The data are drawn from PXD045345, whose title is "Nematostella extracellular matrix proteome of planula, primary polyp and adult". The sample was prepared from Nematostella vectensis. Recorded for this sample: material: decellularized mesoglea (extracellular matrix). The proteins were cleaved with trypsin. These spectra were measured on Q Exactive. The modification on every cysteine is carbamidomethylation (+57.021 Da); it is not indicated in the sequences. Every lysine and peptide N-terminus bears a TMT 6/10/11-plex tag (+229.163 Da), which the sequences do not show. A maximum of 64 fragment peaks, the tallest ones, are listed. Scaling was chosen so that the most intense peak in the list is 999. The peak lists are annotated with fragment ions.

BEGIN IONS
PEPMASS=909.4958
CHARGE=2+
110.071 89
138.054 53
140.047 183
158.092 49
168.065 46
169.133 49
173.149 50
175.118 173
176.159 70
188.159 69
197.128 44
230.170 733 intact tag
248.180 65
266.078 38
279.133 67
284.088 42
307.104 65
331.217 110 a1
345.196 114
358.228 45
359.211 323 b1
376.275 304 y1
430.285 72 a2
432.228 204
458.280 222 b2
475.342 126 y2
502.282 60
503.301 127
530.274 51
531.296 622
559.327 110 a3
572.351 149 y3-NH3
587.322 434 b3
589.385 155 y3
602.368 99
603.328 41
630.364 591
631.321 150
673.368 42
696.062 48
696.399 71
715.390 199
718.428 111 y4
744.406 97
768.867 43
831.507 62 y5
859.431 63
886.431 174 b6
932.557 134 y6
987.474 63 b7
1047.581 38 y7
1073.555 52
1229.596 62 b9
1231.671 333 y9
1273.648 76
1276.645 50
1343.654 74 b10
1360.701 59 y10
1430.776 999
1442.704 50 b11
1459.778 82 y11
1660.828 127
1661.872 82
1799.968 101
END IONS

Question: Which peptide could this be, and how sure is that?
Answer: EVEPSDTIENVK (prob. 0.99)

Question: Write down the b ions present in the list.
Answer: b1, b2, b3, b6, b7, b9, b10 and b11.

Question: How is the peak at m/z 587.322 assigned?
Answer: The peak at m/z 587.322 is assigned to b3, which represents the first 3 residues (EVE), charge 1+.

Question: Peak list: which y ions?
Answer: y1, y2, y3, y4, y5, y6, y7, y9, y10 and y11.